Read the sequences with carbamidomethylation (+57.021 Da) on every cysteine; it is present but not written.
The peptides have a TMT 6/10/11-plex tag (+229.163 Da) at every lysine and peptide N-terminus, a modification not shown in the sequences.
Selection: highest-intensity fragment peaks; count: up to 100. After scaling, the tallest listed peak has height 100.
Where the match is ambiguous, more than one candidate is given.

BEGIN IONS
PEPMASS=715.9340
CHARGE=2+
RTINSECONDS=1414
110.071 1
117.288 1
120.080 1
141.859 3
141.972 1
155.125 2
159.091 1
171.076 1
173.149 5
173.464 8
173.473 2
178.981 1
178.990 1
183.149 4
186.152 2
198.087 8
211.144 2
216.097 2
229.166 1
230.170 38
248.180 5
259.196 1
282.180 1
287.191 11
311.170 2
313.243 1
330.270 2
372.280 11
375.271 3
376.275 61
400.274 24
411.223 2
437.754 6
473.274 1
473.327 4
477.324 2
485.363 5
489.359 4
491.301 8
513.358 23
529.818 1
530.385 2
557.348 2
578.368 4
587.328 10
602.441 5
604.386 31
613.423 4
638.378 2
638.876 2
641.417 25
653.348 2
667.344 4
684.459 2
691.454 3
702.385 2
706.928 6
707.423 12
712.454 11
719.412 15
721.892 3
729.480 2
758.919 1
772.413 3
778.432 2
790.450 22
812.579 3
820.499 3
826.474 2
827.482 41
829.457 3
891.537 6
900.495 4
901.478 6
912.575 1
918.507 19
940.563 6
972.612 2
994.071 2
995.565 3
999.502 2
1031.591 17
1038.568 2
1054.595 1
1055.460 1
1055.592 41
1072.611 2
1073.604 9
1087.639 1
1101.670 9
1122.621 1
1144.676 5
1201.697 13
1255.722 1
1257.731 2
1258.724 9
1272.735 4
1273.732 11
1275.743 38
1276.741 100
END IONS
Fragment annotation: 230.170 -> intact tag; 259.196 -> a1+; 287.191 -> b1+; 372.280 -> a2+; 376.275 -> y1+; 400.274 -> b2+; 485.363 -> a3+; 491.301 -> y2+; 513.358 -> b3+; 604.386 -> y3+; 613.423 -> a4+; 641.417 -> b4+; 684.459 -> a5+; 702.385 -> y4-NH3+; 706.928 -> parent-H2O++; 707.423 -> parent-NH3++; 712.454 -> b5+; 719.412 -> y4+; 790.450 -> y5+; 827.482 -> b6+; 900.495 -> y6-H2O+; 901.478 -> y6-NH3+; 912.575 -> a7+; 918.507 -> y6+; 940.563 -> b7+; 1031.591 -> y7+; 1038.568 -> b8-NH3+; 1055.592 -> b8+; 1144.676 -> y8+
Suggested sequence: GLLQADLDK
Chance of being right: 0.99
Also possible: none found
Chemical formula: C58[13C]8H113N13[15N]2O19; Theoretical neutral mass: 1429.8546 Da; Error: -0.8 ppm; Explained intensity: 56%; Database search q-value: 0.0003; Taxon: Chaetomium thermophilum; Measured neutral mass: 1429.853 Da; Residues whose order the peaks leave open: none

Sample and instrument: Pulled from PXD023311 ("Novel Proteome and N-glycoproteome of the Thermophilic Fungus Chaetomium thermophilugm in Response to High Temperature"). The sample material stems from Thermochaetoides thermophila. Conditions of this sample: strain: CGMCC 3.17990; material: mycelium; medium: CCM medium; time: 3 days growth; temperature: 30, 50 and 55 °C mixed in one TMT set; fraction: 1. enzyme=trypsin. The instrument was Q Exactive Plus, and the fragmentation method was HCD.